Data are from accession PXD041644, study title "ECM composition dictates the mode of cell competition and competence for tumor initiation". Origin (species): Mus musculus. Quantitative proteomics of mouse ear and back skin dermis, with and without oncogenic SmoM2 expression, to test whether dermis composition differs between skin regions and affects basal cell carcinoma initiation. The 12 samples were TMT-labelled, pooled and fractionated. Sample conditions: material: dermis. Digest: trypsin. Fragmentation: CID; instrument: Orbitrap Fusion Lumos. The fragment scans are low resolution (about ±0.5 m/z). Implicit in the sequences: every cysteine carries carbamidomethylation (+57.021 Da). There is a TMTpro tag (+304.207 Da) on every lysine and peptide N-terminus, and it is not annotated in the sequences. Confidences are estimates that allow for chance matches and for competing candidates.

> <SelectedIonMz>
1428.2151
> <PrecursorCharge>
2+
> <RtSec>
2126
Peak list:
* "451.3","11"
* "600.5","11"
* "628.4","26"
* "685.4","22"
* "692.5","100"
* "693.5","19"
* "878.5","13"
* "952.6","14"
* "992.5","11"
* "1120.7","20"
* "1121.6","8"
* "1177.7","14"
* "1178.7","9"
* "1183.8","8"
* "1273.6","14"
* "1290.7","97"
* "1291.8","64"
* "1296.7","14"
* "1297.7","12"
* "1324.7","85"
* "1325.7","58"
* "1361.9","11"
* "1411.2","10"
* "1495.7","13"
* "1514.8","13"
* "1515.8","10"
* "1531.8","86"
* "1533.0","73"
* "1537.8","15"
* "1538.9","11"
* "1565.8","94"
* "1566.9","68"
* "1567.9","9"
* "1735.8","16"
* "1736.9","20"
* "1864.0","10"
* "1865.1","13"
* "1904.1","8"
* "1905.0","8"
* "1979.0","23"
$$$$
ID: GEHGPP(ox)GPAGFP(ox)GAP(ox)GQNGEP(ox)GAK
Match probability: 70%
Alternative assignments: nothing close
Labelled peaks: 451.3 (y1+); 692.5 (y4+); 878.5 (y6+); 992.5 (y7+); 1290.7 (y10+); 1361.9 (y11+); 1531.8 (y13+); 1904.1 (y17+); 628.4 (b3+); 685.4 (b4+); 952.6 (b7+); 1324.7 (b11+); 1565.8 (b14+); 1864.0 (b17+); 1273.6 (y10-NH3+); 1514.8 (y13-NH3+); 600.5 (a3+); 1296.7 (a11+); 1537.8 (a14+); 1120.7 (y8+ or b9+); 1177.7 (y9+ or b10+); 1735.8 (b16+ or y15+); 693.5 (y4+ 13C); 1291.8 (y10+ 13C); 1325.7 (b11+ 13C); 1515.8 (y13-NH3+ 13C); 1533.0 (y13+ 13C); 1566.9 (b14+ 13C); 1865.1 (b17+ 13C); 1905.0 (y17+ 13C)